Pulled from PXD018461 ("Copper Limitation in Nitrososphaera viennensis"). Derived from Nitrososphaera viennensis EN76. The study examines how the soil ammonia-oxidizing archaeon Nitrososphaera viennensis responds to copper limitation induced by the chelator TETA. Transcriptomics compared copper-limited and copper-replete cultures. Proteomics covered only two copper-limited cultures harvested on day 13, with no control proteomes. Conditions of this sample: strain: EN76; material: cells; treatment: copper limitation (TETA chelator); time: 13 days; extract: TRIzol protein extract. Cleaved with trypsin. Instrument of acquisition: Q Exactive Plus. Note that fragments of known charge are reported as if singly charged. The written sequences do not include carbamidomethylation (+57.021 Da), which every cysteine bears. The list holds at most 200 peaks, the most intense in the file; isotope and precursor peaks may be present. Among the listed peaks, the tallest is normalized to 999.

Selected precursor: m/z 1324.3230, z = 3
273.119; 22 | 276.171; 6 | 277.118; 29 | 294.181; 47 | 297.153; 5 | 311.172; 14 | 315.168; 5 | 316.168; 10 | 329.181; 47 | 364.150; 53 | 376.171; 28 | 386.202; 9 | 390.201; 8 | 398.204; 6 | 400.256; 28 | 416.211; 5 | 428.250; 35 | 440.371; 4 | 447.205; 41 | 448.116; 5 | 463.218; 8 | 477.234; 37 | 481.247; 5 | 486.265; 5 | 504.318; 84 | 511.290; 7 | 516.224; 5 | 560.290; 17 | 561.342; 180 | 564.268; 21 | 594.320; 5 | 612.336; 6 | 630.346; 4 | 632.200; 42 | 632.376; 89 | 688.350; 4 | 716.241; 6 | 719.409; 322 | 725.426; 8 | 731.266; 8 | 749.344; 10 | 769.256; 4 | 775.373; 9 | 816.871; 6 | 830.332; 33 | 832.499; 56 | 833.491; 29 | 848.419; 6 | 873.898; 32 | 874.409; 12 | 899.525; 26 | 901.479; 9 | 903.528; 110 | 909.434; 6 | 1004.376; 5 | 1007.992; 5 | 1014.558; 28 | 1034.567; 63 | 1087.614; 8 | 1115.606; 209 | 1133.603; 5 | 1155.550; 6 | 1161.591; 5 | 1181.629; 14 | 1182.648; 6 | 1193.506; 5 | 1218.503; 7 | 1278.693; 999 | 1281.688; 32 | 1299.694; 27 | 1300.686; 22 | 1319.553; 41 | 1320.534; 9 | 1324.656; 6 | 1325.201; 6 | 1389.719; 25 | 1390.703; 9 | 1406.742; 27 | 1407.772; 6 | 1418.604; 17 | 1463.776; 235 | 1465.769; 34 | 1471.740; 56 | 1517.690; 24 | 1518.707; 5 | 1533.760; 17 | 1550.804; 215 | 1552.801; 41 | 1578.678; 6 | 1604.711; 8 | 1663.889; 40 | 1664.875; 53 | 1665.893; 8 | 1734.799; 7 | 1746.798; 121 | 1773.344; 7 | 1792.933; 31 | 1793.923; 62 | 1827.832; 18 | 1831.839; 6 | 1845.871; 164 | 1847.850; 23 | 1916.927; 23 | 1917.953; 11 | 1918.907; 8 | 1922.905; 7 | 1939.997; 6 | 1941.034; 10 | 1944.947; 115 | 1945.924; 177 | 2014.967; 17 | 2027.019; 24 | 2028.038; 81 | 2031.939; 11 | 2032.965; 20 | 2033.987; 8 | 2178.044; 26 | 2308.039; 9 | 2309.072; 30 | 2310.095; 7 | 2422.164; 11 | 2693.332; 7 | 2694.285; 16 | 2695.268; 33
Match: ITNVTTIRDTPSGDCDVVSFELSGQPFMAISAGPLFK
Reliability: 99%
Chemical formula: C175H276N44O57S2
Calculated mass: 3969.9492 Da
Precursor mass error: -0.5 ppm
Matched intensity: 80%
From protein: 3-demethylubiquinone-9 3-methyltransferase (NVIE_028870, A0A060HVT4)
Position in protein: 35-71
Residues the ladder does not order: I1-N3, I7-R8, P11-S12, G13-D14, C15-D16, P34-L35, F36-K37
Interpreted peaks:
y2: 294.181
y4: 504.318
y5: 561.342
y6: 632.376
y7: 719.409
y8: 832.499
y9: 903.528
y10: 1034.567
y11: 1181.629
y12: 1278.693
y13: 1406.742
y14: 1463.776
y15: 1550.804
y16: 1663.889
y17: 1792.933
y18: 1939.997
y19: 2027.019
b3: 329.181
b4: 428.250
b6: 630.346
b8: 899.525
b9: 1014.558
b10: 1115.606
b12: 1299.694
b14: 1471.740
b16: 1746.798
b16²⁺: 873.898
b17: 1845.871
b18: 1944.947
b19: 2031.939
y2-H2O: 276.171
y13-NH3: 1389.719
y15-NH3: 1533.760
y22-H2O²⁺: 1161.591
b3-H2O: 311.172
b5-H2O: 511.290
b6-H2O: 612.336
b7-H2O: 725.426
b12-H2O: 1281.688
b17-H2O: 1827.832
b19-NH3: 2014.967
a4: 400.256
a10: 1087.614
a18: 1916.927
SGQ internal: 273.119
FE internal: 277.118
TNV-H2O internal: 297.153
TNV internal: 315.168
MAI internal: 316.168
SFE internal: 364.150
PFM internal: 376.171
LSGQ internal: 386.202
FEL internal: 390.201
TNVT internal: 416.211
PFMA internal: 447.205
GDCD internal: 448.116
VSFE internal: 463.218
SFEL internal: 477.234
TIRD internal: 486.265
PFMAI internal: 560.290
PSGDCD internal: 632.200
y17 13C: 1793.923